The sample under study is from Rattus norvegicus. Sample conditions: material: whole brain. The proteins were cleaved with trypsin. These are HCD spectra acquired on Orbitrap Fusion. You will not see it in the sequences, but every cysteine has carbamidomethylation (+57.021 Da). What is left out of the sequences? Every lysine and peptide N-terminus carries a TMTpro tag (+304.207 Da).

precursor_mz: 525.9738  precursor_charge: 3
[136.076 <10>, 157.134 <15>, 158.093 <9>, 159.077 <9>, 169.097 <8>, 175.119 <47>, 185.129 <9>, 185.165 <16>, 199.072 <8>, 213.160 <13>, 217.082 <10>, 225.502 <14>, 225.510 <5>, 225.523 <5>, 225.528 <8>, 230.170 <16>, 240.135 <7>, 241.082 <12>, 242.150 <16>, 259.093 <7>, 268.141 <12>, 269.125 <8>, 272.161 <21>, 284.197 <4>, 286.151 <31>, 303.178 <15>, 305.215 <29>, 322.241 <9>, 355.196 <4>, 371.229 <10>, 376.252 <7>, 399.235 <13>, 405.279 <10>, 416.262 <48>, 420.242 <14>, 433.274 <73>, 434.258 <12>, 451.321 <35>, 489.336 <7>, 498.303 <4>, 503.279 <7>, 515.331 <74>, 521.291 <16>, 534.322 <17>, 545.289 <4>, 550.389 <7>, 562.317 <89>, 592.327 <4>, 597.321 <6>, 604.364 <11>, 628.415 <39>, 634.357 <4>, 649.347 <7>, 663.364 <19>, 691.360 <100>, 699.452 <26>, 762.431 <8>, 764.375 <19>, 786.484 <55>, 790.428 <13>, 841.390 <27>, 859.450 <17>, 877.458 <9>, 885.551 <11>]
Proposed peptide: QEEVSAIVIQR (confidence 0.99)
Formula: C62[13C]7H119N17[15N]2O22; Theoretical neutral mass: 1574.8953 Da; Precursor mass error: +2.7 ppm; Share of listed intensity explained: 74%; Species: Rattus norvegicus; Neutral mass: 1574.900 Da; Order not fixed by the main ion series: none
Peak identities: 157.134 [int(AI-28)]; 158.093 [y1-17]; 159.077 [int(SA)]; 175.119 [y1]; 185.129 [int(AI)]; 185.165 [int(IV-28)]; 213.160 [int(IV)]; 241.082 [int(EE-18)]; 242.150 [int(IQ)]; 259.093 [int(EE)]; 272.161 [int(SAI)]; 284.197 [int(AIV)]; 286.151 [y2-17]; 303.178 [y2]; 305.215 [cleaved tag]; 371.229 [int(VSAI)]; 399.235 [y3-17]; 405.279 [a1]; 416.262 [y3]; 433.274 [b1]; 498.303 [y4-17]; 515.331 [y4]; 534.322 [a2]; 545.289 [b2-17]; 562.317 [b2]; 628.415 [y5]; 663.364 [a3]; 691.360 [b3]; 699.452 [y6]; 762.431 [a4]; 786.484 [y7]; 790.428 [b4]; 859.450 [b5-18]; 877.458 [b5]; 885.551 [y8]